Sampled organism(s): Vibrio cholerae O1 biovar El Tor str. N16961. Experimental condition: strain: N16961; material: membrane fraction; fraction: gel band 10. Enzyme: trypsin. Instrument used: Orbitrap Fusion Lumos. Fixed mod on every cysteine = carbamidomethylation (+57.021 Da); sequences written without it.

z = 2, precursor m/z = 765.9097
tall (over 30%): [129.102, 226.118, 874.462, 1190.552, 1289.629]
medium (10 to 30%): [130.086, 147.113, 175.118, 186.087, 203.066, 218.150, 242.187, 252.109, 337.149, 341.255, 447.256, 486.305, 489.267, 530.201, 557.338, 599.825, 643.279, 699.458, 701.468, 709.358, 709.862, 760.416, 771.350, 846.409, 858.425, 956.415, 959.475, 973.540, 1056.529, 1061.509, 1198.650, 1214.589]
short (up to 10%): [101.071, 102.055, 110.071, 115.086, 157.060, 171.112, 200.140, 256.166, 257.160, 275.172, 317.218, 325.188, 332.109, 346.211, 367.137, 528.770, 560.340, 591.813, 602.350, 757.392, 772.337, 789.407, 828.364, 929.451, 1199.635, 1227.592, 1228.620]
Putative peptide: IKVESQDEIGDVAK
Assignment confidence: 90%
Competing matches: nothing close
Calculated mass: 1529.7937 Da | Share of listed intensity explained: 40% | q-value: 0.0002 | Organism: Vibrio cholerae | Measured neutral mass: 1529.805 Da | Order taken from the database: S5-Q6, D7-E8, G10-D11
Interpreted peaks:
m/z 129.102: y1-H2O
m/z 1289.629: y12
m/z 1190.552: y11
m/z 1061.509: y10
m/z 489.267: y5
m/z 147.113: y1
m/z 242.187: b2
m/z 709.862: y13++ 13C
m/z 709.358: y13++
m/z 218.150: y2
m/z 341.255: b3
m/z 846.409: y8
m/z 130.086: y1-NH3
m/z 1214.589: b11
m/z 101.071: Imm-Q
m/z 317.218: y3
m/z 602.350: y6
m/z 929.451: b8
m/z 102.055: Imm-E
m/z 757.392: p-NH3++
m/z 200.140: y2-H2O
Looks chimeric with: NHDYLQGQIGNPTGEDAPNKK, charge 3, m/z 766.04; its peaks: b2 252.109, b3 367.137, y4 486.305, b4 530.201, y5 557.338, b5 643.279, b7 828.364, y8 858.425, b8 956.415, y9 959.475, y10 1056.529, y12 1227.592